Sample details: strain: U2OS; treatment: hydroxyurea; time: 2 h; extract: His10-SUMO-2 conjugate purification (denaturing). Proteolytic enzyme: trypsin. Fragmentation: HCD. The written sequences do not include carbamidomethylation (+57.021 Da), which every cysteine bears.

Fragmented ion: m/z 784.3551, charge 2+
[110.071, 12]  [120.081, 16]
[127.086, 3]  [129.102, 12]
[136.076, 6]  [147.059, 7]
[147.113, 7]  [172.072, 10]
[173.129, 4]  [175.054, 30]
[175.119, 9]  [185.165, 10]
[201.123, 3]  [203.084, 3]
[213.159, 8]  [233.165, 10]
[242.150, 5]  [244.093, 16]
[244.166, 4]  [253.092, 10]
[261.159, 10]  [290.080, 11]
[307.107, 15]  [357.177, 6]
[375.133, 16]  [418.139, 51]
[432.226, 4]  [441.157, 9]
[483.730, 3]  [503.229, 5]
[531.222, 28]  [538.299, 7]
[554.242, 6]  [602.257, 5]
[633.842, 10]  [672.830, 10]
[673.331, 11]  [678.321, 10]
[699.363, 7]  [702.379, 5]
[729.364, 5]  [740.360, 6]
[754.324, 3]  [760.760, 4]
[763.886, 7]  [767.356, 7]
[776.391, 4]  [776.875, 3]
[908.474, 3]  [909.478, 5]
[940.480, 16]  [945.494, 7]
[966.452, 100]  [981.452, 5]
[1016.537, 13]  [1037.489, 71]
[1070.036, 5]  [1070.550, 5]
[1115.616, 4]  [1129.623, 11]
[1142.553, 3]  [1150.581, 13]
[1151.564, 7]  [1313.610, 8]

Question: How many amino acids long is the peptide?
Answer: A total of 13 residues.

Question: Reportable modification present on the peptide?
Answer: Yes, it is modified: carbamylation on the N-terminus.

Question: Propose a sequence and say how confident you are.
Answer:
* [Carbamyl]-MDQIAPESDYSLR: firm, 99%

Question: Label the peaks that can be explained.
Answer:
136.076 → immonium Y
147.059 → a1
173.129 → int SL-CO
175.054 → b1
175.119 → y1
201.123 → int SL
242.150 → int QI
244.093 → int DQ
290.080 → b2
357.177 → int DQI
418.139 → b3
483.730 → y8++
503.229 → a4
531.222 → b4
538.299 → y4
602.257 → b5
740.360 → y6
966.452 → y8
1037.489 → y9
1150.581 → y10

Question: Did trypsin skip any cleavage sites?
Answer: Zero missed sites.

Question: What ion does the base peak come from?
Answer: Peak at m/z 966.452, assigned y8: the last 8 residues (PESDYSLR), charge 1+.

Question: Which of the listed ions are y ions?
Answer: y1, y4, y6, y8, y9 and y10.

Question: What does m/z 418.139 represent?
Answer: m/z 418.139 corresponds to b3, i.e. the first 3 residues (MDQ), charge 1+.